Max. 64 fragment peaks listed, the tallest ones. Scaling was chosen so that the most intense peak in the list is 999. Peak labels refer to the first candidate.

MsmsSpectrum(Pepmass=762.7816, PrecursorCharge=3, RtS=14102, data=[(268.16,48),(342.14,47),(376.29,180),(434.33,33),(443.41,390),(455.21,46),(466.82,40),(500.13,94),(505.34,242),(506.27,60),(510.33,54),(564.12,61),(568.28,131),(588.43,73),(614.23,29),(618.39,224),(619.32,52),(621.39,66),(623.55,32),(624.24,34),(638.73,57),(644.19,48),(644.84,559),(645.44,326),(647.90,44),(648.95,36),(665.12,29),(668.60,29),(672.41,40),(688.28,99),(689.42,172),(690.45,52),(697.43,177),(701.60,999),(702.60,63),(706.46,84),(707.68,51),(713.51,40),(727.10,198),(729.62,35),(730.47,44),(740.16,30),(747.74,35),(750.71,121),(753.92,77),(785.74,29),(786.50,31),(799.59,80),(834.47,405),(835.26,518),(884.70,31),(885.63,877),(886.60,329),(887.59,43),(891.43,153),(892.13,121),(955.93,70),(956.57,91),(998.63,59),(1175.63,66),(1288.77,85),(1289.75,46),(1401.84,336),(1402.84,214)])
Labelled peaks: y1 at 376.29, y6²⁺ at 443.41, y7²⁺ at 500.13, y2 at 505.34, y2 iso1 at 506.27, b9²⁺ at 588.43, y3 at 618.39, y3 iso1 at 619.32, b10²⁺ at 644.84, y4-NH3 at 672.41, y4 at 689.42, y4 iso1 at 690.45, b11²⁺ at 701.60, y11²⁺ at 727.10, b13²⁺ at 799.59, b6 at 834.47, b14²⁺ at 835.26, y6 at 885.63, y6 iso1 at 886.60, b15²⁺ at 891.43, y7 at 998.63, b9 at 1175.63, b10 at 1288.77, b10 iso1 at 1289.75, b11 at 1401.84, b11 iso1 at 1402.84
Leading candidate: (+229.16)-ASIYGIPEDIIPVAIEK(+229.16)
Confidence: tentative
Lower-ranked matches: (+229.16)-ASLYGIPEDIIPVAIEK(+229.16), tentative
The sequence fits with Ile and with Leu.
Precursor neutral mass: 2285.323 Da

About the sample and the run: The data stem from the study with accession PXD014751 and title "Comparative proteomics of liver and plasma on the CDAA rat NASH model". Sample origin: Rattus norvegicus. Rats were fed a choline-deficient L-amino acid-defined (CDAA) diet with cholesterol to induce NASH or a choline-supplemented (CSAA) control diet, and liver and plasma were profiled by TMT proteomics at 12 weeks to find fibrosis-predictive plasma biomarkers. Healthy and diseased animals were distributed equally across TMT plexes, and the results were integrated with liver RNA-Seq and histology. Sample conditions: strain: Han Wistar (RjHan:WI); time: 12 weeks on diet; diet: CDAA and CSAA animals mixed in one TMT plex. Enzyme used for proteolysis: trypsin. Instrument used: Orbitrap Fusion Lumos. Fragmentation used: CID. Expect fragment mass errors of up to 0.5 m/z.